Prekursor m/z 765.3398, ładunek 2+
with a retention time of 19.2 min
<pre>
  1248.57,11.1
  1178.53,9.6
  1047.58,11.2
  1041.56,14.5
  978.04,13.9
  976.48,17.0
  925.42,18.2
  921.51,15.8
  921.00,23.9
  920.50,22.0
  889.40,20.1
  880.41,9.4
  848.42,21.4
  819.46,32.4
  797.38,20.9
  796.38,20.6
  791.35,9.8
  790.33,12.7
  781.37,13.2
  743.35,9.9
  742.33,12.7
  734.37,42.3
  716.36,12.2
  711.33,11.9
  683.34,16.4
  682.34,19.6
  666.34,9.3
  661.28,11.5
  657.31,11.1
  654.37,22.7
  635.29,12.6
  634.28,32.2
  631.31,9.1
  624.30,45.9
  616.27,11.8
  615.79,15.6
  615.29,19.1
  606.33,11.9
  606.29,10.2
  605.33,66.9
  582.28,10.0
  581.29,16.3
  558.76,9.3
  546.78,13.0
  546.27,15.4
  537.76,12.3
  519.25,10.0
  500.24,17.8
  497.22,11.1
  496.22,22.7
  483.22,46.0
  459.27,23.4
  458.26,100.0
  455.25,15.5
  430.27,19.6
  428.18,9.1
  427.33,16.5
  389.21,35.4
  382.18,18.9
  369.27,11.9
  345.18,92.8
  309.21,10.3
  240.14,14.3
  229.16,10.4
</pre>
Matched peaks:
682.34  y6
796.38  y7
925.42  y8
345.18  b3
458.26  b4
605.33  b5
734.37  b6
848.42  b7
976.48  b8
1178.53  b10
716.36  b6-H2O
1248.57  b11-NH3
430.27  a4
459.27  b4 M+1
606.29  b5 M+1
Possible peptides:
#1 SQEIFENQDSSVF (prob. 99%)
Mods: none | Theoretical neutral mass: 1528.6682 Da | Precursor mass error: -2.0 ppm | Bonds covered: 7 of 12 | Source protein: Protein disulfide-isomerase (PDI1, P17967) | Residues: 367-379 | Taxon: Saccharomyces cerevisiae | Specificity: one end was not made by the enzyme | Order not fixed by the main ion series: S1-E3, D9-S10, S11-F13

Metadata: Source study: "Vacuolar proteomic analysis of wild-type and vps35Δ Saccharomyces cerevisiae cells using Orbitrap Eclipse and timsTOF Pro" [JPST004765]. The sample was obtained from Saccharomyces cerevisiae. Vacuoles isolated from stationary-phase yeast cells; label-free LC-MS/MS acquired on Orbitrap Eclipse and timsTOF Pro for cross-validation. Experimental condition: strain: BY4741; material: isolated vacuoles; genotype: vps35 deletion; time: stationary phase. Protein digestion was performed with trypsin. Low-resolution MS/MS; allow 0.5 m/z on fragment masses.